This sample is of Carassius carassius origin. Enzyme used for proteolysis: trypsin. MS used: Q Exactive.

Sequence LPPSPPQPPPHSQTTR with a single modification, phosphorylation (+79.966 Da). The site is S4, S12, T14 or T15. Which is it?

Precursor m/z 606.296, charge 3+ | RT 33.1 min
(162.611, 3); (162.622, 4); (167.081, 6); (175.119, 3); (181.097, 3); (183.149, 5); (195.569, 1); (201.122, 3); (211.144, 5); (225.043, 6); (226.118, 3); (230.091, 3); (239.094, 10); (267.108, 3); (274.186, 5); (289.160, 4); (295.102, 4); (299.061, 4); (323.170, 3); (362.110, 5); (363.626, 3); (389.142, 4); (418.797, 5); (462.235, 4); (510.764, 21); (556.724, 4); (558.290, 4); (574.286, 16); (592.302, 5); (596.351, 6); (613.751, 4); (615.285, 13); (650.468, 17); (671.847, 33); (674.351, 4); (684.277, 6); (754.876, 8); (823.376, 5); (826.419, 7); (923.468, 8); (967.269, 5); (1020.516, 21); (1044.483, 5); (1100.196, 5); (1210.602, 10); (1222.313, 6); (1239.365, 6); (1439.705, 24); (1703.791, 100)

y9^2 at 510.764, y8 at 923.468 and y9 at 1020.516 can be matched with the modification on S4, but not with it on S12. The site that agrees with y9^2 at 510.764, y8 at 923.468 and y9 at 1020.516 is S4 and not T14. There is a fit between y9^2 at 510.764, y8 at 923.468 and y9 at 1020.516 and S4, and none between y9^2 at 510.764, y8 at 923.468 and y9 at 1020.516 and T15. The location is S4: LPPS[Phospho]PPQPPPHSQTTR.

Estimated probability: 99%
Peak annotations: 175.119 = y1; 183.149 = a2; 211.144 = b2; 226.118 = internal PQ; 323.170 = internal PPQ; 362.110 = internal PPS[Phospho]; 462.235 = y8^2; 510.764 = y9^2; 574.286 = y5-18; 592.302 = y5; 671.847 = y12^2; 684.277 = internal PPS[Phospho]PPQ; 754.876 = y14-98^2; 826.419 = y7; 923.468 = y8; 1020.516 = y9; 1703.791 = y15